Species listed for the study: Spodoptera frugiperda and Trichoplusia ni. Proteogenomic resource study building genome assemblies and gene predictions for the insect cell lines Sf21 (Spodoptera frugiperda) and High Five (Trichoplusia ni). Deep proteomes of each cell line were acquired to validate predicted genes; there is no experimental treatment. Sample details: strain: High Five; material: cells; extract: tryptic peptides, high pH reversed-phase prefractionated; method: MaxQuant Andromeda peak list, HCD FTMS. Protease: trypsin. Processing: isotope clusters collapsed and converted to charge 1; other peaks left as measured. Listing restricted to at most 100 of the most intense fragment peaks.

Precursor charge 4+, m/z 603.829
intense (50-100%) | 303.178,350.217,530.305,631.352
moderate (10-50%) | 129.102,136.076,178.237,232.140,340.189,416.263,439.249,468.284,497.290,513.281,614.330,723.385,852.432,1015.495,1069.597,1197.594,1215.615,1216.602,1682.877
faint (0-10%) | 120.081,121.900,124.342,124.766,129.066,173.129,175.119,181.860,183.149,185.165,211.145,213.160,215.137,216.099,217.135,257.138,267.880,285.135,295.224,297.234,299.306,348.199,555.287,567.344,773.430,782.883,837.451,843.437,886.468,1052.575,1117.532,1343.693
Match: IVHFPEEYTVKPLEVTNLAGR
Probability: 99%
Molecular formula: C111H174N28O32 | Calculated mass: 2411.2849 Da | Bond coverage: 15 of 20 | Species: Trichoplusia ni | Precursor neutral mass: 2411.287 Da | Order taken from the database: I1-V2, P5-E6, T9-V10, P12-E14
Fragment annotation: imm(F) 120.081 | internal AG 129.066 | imm(Y) 136.076 | y1 175.119 | internal PL-CO 183.149 | a2 185.165 | internal PL 211.145 | b2 213.160 | internal TN 216.099 | y2 232.140 | y5-NH3++ 257.138 | internal HF 285.135 | y3 303.178 | internal PLE 340.189 | b3 350.217 | y4 416.263 | internal KPLE 468.284 | b4 497.290 | y5-NH3 513.281 | y5 530.305 | y6-NH3 614.330 | y6 631.352 | b6 723.385 | b7 852.432 | b8 1015.495 | y10-NH3 1052.575 | y10 1069.597 | b10-H2O 1197.594 | b10 1215.615 | b11 1343.693 | b14 1682.877